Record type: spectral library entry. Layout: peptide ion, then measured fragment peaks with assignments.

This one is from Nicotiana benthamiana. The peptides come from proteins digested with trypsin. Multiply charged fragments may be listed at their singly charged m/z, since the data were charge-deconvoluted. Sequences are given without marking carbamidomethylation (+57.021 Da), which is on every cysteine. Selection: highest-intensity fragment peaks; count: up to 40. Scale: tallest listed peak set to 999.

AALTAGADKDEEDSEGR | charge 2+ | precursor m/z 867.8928
(136.076, 15)
(143.082, 22) b2
(175.119, 15) y1
(211.144, 18)
(212.923, 15)
(212.931, 34)
(215.139, 19) internal LT
(232.140, 64) y2
(256.165, 46) b3
(268.164, 17)
(297.156, 33)
(315.166, 15) internal ADK
(339.203, 39) b4-H2O
(354.177, 12)
(357.213, 48) b4
(365.218, 12)
(410.239, 29) b5-H2O
(416.178, 11)
(425.214, 11)
(428.250, 12) b5
(448.215, 100) y4
(467.261, 13) b6-H2O
(538.299, 12) b7-H2O
(563.242, 24) y5
(692.285, 19) y6
(821.327, 49) y7
(832.374, 11) y16²⁺
(914.456, 16) b10
(936.354, 70) y8
(1064.450, 63) y9
(1179.476, 75) y10
(1250.513, 43) y11
(1287.572, 48) b13
(1307.535, 207) y12
(1378.572, 147) y13
(1479.619, 150) y14
(1574.690, 11) y15-H2O
(1592.703, 61) y15
(1716.768, 67)
(1734.778, 999) p
How sure: 99%

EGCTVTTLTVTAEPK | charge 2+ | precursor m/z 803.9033
(129.102, 70) y1-H2O
(133.043, 161) imm C(cam)
(136.076, 67)
(147.113, 48) y1
(169.061, 40) b2-H2O
(175.119, 45)
(186.087, 72)
(201.123, 55) internal TV
(244.166, 281) y2
(301.096, 75)
(319.107, 44) a3
(321.119, 181)
(329.091, 201) b3-H2O
(339.130, 185)
(347.102, 153) b3
(355.197, 98) y3-H2O
(357.141, 91)
(373.208, 63) y3
(392.193, 43)
(401.145, 54)
(412.128, 163)
(430.139, 199) b4-H2O
(438.198, 69)
(444.246, 57) y4
(448.150, 51) b4
(501.213, 71)
(511.197, 87)
(519.223, 41)
(529.207, 128) b5-H2O
(545.293, 144) y5
(560.279, 82)
(630.255, 45) b6-H2O
(644.362, 84) y6
(745.409, 234) y7
(799.419, 40)
(858.493, 177) y8
(959.541, 310) y9
(1060.589, 999) y10
(1159.657, 227) y11
(1260.705, 172) y12
How sure: 99%

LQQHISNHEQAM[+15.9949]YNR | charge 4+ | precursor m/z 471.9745
(101.071, 175) imm Q
(110.072, 614) imm H
(129.102, 126)
(131.118, 311)
(136.076, 104) imm Y
(167.082, 113)
(175.119, 449) y1
(185.092, 999)
(185.165, 144)
(213.505, 281)
(213.519, 123)
(240.098, 106)
(242.150, 138) b2
(249.098, 225)
(289.162, 132) y2
(377.157, 239)
(452.225, 533) y3
(490.241, 89) b4-NH3
(507.268, 100) b4
(517.273, 105)
(535.263, 200) b9-H2O²⁺
(599.261, 129) y4
(606.300, 262) y5-CH4SO
(631.316, 258)
(670.298, 236) y5
(731.322, 145)
(734.358, 317) y6-CH4SO
(742.347, 401)
(759.374, 579)
(798.356, 311) y6
(863.401, 191) y7-CH4SO
(899.433, 708)
(927.398, 190) y7
(943.459, 997)
(1201.535, 113) y10-CH4SO
(1265.532, 116) y10
(1314.618, 117) y11-CH4SO
(1689.776, 183)
(1737.741, 94)
(1753.775, 200) y14-H2O
How sure: 99%

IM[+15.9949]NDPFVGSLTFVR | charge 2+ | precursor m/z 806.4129
(129.102, 43)
(130.065, 219)
(130.086, 34)
(147.113, 64)
(159.092, 124)
(170.060, 132)
(175.119, 55) y1
(180.102, 455)
(197.128, 54) b2-CH4SO
(228.134, 96)
(244.100, 81)
(245.128, 35) internal PF
(261.127, 269) b2
(262.085, 71) internal M[+15.9949]N
(311.171, 52) b3-CH4SO
(333.192, 45)
(375.169, 46) b3
(377.112, 145) internal M[+15.9949]ND
(421.255, 42) y3
(426.198, 68) b4-CH4SO
(490.196, 238) b4
(522.303, 59) y4
(589.309, 43)
(643.319, 55)
(718.352, 69)
(722.419, 57) y6
(772.455, 38)
(779.441, 544) y7
(819.399, 51)
(833.387, 44) b7
(878.509, 178) y8
(977.469, 58)
(1025.578, 84) y9
(1064.500, 46)
(1122.630, 999) y10
(1165.547, 65)
(1237.657, 83) y11
(1278.631, 41)
(1351.700, 266) y12
(1547.821, 45)
How sure: 99%

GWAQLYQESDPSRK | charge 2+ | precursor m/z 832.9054
(120.081, 116)
(129.102, 91) y1-H2O
(130.065, 87)
(132.081, 68)
(136.076, 313) imm Y
(147.113, 96) y1
(159.092, 86) imm W
(175.119, 97)
(198.087, 94)
(200.103, 136) internal AQ
(216.113, 144) a2
(233.165, 78)
(244.108, 497) b2
(246.156, 62)
(279.097, 94)
(313.187, 71) internal AQL
(315.145, 204) b3
(332.171, 91)
(359.203, 97)
(443.204, 129) b4
(487.299, 999) y4
(528.293, 80) a5
(556.288, 150) b5
(560.279, 158)
(659.348, 64)
(689.358, 171) y6
(818.401, 191) y7
(929.434, 82) y8-NH3
(946.459, 324) y8
(1059.506, 123)
(1094.520, 90)
(1109.523, 690) y9
(1222.608, 354) y10
(1333.638, 107) y11-NH3
(1350.666, 171) y11
(1421.701, 247) y12
(1437.697, 68)
(1470.718, 120)
(1567.772, 293)
(1664.811, 780) p
How sure: 99%

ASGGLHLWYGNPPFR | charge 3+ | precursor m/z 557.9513
(110.072, 243) imm H
(113.071, 90)
(120.081, 116) imm F
(129.102, 100)
(130.065, 98)
(131.082, 352) a2
(136.076, 347) imm Y
(147.113, 58)
(159.076, 225) b2
(159.092, 109) imm W
(175.119, 123) y1
(198.087, 47) b3-H2O
(251.150, 80) internal LH
(312.155, 61)
(337.198, 63)
(365.193, 104) internal GGLH
(419.240, 328) y3
(424.232, 45)
(450.282, 65)
(452.226, 48)
(478.277, 116)
(499.267, 111) y4-NH3
(514.937, 42)
(516.293, 999) y4
(523.263, 54) b6
(565.309, 65)
(596.283, 75)
(630.335, 83) y5
(636.345, 120) b7
(664.358, 48)
(687.358, 293) y6
(751.388, 50)
(822.427, 82) b8
(850.420, 288) y7
(1036.500, 413) y8
(1042.512, 106) b10
(1149.586, 196) y9
(1156.554, 43) b11
(1513.771, 44) y13
(1600.804, 73) y14
How sure: 99%